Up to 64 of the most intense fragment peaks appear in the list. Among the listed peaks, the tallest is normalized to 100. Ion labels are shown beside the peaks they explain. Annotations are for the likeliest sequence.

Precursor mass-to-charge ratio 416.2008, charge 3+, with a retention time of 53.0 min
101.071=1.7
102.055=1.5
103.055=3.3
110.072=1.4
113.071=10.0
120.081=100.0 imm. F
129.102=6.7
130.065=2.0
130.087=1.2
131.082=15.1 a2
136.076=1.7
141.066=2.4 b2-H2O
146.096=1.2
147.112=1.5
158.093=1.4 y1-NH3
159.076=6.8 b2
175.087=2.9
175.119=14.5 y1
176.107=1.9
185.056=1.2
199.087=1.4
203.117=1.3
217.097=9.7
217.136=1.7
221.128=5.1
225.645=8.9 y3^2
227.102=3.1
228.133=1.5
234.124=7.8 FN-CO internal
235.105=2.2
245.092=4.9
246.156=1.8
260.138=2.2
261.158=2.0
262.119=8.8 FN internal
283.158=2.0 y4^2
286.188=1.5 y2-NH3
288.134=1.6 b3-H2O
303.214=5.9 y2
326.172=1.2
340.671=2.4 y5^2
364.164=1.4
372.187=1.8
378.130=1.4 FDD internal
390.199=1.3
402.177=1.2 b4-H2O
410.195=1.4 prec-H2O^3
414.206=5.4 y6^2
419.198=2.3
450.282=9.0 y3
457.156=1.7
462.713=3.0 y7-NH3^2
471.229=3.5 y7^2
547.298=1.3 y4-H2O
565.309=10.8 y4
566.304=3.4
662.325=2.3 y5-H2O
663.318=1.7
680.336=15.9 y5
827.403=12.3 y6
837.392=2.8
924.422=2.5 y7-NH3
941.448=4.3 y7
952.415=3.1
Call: GTFNFDDFKR [0.99]
Modified residues: none | Monoisotopic mass: 1245.5778 Da | Error: +2.2 ppm | Share of listed intensity explained: 73% | Bond coverage: 8 of 9 | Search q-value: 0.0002 | Stretches of unproven order: G1-T2

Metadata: Biological source: Drosophila melanogaster. Digestion was done with trypsin. Spectra were acquired by HCD fragmentation; the instrument was Q Exactive.